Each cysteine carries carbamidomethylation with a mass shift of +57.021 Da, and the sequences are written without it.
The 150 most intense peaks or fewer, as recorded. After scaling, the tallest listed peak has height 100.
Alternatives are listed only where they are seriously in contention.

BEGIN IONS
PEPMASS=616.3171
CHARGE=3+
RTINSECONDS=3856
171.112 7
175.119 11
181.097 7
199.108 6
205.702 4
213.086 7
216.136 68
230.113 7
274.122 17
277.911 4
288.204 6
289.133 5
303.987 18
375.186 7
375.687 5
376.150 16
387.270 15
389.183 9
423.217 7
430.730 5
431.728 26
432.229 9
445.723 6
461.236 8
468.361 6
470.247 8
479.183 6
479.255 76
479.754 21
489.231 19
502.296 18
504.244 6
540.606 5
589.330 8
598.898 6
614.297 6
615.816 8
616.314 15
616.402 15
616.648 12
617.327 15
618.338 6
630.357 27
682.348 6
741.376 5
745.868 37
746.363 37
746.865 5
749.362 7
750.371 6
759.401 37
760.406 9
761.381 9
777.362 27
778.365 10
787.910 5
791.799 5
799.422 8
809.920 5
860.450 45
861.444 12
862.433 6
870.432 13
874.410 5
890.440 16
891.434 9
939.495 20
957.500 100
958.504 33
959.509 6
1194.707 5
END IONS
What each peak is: 175.119 (y1) | 288.204 (y2) | 387.270 (y3) | 502.296 (y4) | 630.357 (y5) | 759.401 (y6) | 860.450 (y7) | 430.730 (y7^2) | 957.500 (y8) | 479.255 (y8^2) | 274.122 (b2) | 614.297 (b5) | 777.362 (b6) | 389.183 (b6^2) | 890.440 (b7) | 445.723 (b7^2) | 939.495 (y8-18) | 470.247 (y8-18^2) | 749.362 (a6) | 616.314 (parent^3) | 171.112 (int. PT-28) | 181.097 (int. PT-18) | 199.108 (int. PT) | 213.086 (int. PD) | 289.133 (int. CK) | 376.150 (int. PDY) | 489.231 (int. PDYL) | 504.244 (int. KPDY) | 479.754 (y8^2 M+1) | 616.648 (parent^3 M+1) | 750.371 (a6 M+1) | 760.406 (y6 M+1) | 778.365 (b6 M+1) | 958.504 (y8 M+1) | 959.509 (y8 M+2)
Leading candidate: ICKPDYLPTEQDVLR (firm, 99%)
Mods: only the fixed ones | Molecular formula: C81H131N21O26S | Precursor mass error: -0.0 ppm | Explained intensity: 61% | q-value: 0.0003 | Source protein: Guanine nucleotide-binding protein G(T) subunit alpha-2 isoform X1 (gnat2, A0AC58G638) | Residues: 162-176 | Taxon: Danio rerio | Measured neutral mass: 1845.929 Da

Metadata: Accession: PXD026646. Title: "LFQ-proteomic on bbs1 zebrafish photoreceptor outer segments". Sample from Danio rerio. Sample conditions: material: photoreceptor outer segments (retina); genotype: wild type sibling; time: adult, 5 months; extract: sucrose gradient enriched outer segments. The digest was prepared with trypsin. Instrument: Q Exactive HF, HCD.